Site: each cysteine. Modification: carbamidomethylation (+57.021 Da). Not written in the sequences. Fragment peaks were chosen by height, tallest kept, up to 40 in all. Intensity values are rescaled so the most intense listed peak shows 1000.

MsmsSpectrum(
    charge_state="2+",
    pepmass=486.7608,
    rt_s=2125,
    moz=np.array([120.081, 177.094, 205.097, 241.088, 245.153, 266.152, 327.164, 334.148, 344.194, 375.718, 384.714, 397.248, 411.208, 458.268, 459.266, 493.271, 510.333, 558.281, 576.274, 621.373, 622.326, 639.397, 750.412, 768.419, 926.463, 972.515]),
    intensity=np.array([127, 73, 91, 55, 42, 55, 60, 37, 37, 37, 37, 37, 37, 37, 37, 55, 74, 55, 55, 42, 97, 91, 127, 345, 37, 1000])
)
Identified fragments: 397.248 (y3 +LHK) | 510.333 (y4 +L) | 768.419 (y6 +EE) | 384.714 (y6++) | 205.097 (b2 +GF) | 576.274 (b5 +EEL) | 621.373 (y5-H2O) | 750.412 (y6-H2O) | 375.718 (y6-H2O++) | 972.515 (parent) | 493.271 (internal ELLH) | 120.081 (immonium F)
Likeliest peptide: GFEELLHK
Match confidence: fairly high, 90%
Other contenders: none
Modifications: none
Formula: C45H69N11O13
Theoretical neutral mass: 971.5076 Da
Precursor error: -0.6 ppm
Bonds covered: 3 of 7
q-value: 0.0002
Source protein: Solute carrier family 22 member 7 (Slc22a7, Q91WU2)
Species: Mus musculus

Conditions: Species sampled: Mus musculus. The digesting enzyme was trypsin. Measurements were performed with TripleTOF 5600 as the instrument.